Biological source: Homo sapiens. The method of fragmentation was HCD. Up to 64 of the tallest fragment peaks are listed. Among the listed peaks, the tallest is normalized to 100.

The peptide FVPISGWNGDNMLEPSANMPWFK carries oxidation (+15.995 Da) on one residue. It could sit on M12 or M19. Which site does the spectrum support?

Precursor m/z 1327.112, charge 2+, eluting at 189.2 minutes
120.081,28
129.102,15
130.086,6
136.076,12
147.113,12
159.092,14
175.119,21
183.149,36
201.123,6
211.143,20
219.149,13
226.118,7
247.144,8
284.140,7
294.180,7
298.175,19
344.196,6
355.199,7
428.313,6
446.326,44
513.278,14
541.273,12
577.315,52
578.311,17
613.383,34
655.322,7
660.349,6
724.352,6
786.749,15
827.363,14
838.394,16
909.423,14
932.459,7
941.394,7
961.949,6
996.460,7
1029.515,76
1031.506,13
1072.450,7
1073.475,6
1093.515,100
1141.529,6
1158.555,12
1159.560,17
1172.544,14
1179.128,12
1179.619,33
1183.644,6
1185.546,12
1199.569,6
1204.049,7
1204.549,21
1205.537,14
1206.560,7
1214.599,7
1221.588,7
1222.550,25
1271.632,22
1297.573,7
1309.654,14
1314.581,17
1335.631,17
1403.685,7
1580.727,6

With the modification on M19 there is a fit to y9 at 1093.515, y10 at 1222.550 and y11 at 1335.631; with it on M12 there is not. Position of the modification: M19. Written out: FVPISGWNGDNMLEPSANM[Oxidation]PWFK.

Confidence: 99%
Fragment matches: 1093.52 [y9] | 1029.52 [y9-64] | 577.32 [y4] | 120.08 [Imm-F] | 1222.55 [y10] | 1271.63 [y11-64] | 1204.55 [y10-18] | 298.18 [int(PIS)] | 1335.63 [y11] | 1159.56 [y10-64 iso1] | 838.39 [y6] | 129.10 [y1-18] | 1205.54 [y10-17] | 909.42 [y7] | 159.09 [Imm-W] | 219.15 [a2] | 541.27 [int(PISGW)] | 1158.56 [y10-64] | 147.11 [y1] | 247.14 [b2] | 996.46 [y8] | 655.32 [int(PISGWN)] | 932.46 [y8-64] | 294.18 [y2] | 355.20 [int(PISG)] | 1204.05 [y21^2] | 724.35 [y5] | 1580.73 [y13] | 344.20 [b3] | 130.09 [y1-17] | 660.35 [y5-64]